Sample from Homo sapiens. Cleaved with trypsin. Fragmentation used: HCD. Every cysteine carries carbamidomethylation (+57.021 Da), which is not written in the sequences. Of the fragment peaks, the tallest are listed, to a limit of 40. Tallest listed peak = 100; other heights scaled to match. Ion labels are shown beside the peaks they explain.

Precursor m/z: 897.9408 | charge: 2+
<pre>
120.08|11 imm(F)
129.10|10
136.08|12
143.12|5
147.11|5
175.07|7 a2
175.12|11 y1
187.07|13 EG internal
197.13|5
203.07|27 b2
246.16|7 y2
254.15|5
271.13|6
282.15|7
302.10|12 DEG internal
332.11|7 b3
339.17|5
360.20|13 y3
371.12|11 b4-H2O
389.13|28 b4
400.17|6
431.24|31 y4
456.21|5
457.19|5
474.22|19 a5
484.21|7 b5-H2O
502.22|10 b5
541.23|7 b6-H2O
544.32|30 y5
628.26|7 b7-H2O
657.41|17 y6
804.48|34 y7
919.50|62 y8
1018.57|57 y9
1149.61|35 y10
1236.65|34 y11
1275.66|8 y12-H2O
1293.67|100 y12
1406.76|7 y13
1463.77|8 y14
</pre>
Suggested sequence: SDEGLGSMVDFLLANAR (0.99)
PTMs: none | Chemical formula: C76H123N21O27S | Observed mass: 1793.867 Da | Order not shown by the fragments: S1-D2